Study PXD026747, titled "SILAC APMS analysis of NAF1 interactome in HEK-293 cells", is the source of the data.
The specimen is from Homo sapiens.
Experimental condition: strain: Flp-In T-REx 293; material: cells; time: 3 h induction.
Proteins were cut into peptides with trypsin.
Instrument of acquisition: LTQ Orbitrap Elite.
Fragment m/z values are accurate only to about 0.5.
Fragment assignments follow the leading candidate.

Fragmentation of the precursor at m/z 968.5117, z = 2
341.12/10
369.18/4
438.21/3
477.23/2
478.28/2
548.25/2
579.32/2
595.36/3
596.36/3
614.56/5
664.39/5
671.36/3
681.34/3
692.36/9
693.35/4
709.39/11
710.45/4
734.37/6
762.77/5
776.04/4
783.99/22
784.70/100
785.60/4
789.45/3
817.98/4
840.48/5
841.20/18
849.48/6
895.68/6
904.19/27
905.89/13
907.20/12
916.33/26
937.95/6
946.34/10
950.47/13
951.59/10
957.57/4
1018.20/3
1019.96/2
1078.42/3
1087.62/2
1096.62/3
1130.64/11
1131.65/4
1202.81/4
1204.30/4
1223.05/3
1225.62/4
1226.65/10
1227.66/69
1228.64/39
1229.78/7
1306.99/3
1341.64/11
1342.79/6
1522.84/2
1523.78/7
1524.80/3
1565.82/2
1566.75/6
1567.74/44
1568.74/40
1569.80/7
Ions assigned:
369.18  b4
477.23  y3
548.25  y4
595.36  b6
671.36  y11^2
681.34  a7
692.36  b7-17
693.35  b7-17 M+1
709.39  b7
710.45  b7 M+1
734.37  y5
784.70  y13^2
789.45  b8-17
841.20  y14^2
849.48  y6
957.57  b10-17
1087.62  b11
1130.64  y9
1131.65  y9 M+1
1227.66  y10
1228.64  y10 M+1
1341.64  y11
1342.79  y11 M+1
1567.74  y13
1568.74  y13 M+1
Putative peptide: LAALPENPPAIDWAYYK(+4)
ID confidence: confident, 99%
Alternatives: none close
Molecular formula: C93H130[2H]4N20O25 | Monoisotopic mass: 1935.0080 Da | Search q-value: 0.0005 | Protein: ATP synthase peripheral stalk subunit d, mitochondrial (ATP5PD, O75947) | Position in protein: 42-58 | Taxon: Homo sapiens | Neutral mass: 1935.009 Da